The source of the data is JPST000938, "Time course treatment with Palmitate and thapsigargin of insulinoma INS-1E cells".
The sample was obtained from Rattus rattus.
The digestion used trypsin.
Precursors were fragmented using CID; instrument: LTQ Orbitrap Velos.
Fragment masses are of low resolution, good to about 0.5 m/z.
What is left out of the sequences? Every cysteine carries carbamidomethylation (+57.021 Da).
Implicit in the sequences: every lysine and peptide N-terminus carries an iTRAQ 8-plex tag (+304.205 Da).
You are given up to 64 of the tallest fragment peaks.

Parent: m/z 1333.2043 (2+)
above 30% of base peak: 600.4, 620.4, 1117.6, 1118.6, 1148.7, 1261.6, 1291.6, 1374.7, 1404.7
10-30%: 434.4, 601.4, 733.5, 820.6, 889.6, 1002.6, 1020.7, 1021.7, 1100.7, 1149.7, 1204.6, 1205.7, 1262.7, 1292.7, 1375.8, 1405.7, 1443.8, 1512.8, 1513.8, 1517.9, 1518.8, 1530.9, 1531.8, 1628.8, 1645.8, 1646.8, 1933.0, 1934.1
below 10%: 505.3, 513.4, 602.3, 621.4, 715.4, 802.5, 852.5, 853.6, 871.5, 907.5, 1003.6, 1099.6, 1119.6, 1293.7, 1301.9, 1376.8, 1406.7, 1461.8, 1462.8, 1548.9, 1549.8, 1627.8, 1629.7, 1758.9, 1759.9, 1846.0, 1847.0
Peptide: EADISSIQILSSPPAHDSPQLR
Estimated probability: 99%
Theoretical neutral mass: 2664.4026 Da; Mass error: -3.2 ppm; Backbone bonds with an ion: 14 of 21; From protein: Protein phosphatase 6, regulatory subunit 1 (Ppp6r1, A0ABK0LTU6); Protein positions: 756-777; Measured neutral mass: 2664.394 Da
Labelled peaks:
b1	434.4
b2	505.3
y4	513.4
y5	600.4
y5 M+1	601.4
b3	620.4
b3 M+1	621.4
b4	733.5
b5-H2O	802.5
b5	820.6
y7	852.5
y7 M+1	853.6
b6-H2O	889.6
b6	907.5
b7-H2O	1002.6
b7-H2O M+1	1003.6
y9 or b7	1020.7
y10-H2O	1099.6
y10-NH3	1100.7
y10	1117.6
y10 M+1	1118.6
b8	1148.7
b8 M+1	1149.7
y11	1204.6
y11 M+1	1205.7
b9	1261.6
b9 M+1	1262.7
y12	1291.6
y12 M+1	1292.7
b10	1374.7
b10 M+1	1375.8
y13	1404.7
y13 M+1	1405.7
b11-H2O	1443.8
b11	1461.8
b11 M+1	1462.8
y14	1517.9
y14 M+1	1518.8
b12-H2O	1530.9
b12	1548.9
b12 M+1	1549.8
y15-NH3 or b13-NH3	1628.8
y15 or b13	1645.8
y16	1758.9
y16 M+1	1759.9
y17	1846.0
y17 M+1	1847.0
y18	1933.0